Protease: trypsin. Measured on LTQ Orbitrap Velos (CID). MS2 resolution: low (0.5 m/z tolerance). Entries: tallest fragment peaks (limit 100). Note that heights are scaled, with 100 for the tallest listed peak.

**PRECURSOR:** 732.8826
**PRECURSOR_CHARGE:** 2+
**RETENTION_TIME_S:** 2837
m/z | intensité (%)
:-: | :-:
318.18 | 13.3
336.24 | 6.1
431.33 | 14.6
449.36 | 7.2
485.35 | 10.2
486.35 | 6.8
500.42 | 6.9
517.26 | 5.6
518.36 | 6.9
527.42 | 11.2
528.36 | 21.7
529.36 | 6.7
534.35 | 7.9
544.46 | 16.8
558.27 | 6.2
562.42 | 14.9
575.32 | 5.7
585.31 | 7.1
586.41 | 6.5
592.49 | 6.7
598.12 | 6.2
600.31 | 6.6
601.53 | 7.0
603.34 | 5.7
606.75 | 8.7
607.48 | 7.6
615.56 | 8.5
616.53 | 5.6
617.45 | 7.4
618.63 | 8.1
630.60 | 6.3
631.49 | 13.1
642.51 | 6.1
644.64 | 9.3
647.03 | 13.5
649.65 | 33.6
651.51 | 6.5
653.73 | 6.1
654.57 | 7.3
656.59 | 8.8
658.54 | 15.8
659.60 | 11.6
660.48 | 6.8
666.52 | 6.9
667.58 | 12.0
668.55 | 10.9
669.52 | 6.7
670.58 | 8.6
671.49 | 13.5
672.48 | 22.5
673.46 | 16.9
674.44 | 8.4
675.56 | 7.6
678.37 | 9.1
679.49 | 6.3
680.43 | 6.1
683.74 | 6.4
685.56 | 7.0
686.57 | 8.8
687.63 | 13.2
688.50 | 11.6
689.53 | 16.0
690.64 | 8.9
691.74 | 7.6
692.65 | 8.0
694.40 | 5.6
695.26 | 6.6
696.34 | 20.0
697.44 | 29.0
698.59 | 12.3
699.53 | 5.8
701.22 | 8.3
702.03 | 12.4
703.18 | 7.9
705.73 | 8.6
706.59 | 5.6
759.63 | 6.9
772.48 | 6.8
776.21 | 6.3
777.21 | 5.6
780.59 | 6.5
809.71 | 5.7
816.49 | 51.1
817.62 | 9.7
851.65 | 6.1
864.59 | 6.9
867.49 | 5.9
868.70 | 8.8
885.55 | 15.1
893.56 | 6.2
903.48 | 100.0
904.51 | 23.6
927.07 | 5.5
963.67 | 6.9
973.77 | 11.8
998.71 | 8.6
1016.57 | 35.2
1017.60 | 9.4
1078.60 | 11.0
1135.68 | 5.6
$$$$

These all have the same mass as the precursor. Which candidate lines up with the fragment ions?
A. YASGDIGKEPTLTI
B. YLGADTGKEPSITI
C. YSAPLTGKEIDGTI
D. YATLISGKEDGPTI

Answer: D

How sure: 99%
Fragment annotation: 318.18 = b3-H2O, 336.24 = b3, 431.33 = b4-H2O, 449.36 = b4, 534.35 = a5, 544.46 = b5-H2O, 562.42 = b5, 631.49 = b6-H2O or y6, 649.65 = b6, 667.58 = b13^2, 816.49 = y8, 817.62 = y8 iso1, 885.55 = y9-H2O, 903.48 = y9, 904.51 = y9 iso1, 963.67 = b9, 1016.57 = y10, 1017.60 = y10 iso1, 1078.60 = b10, 1135.68 = b11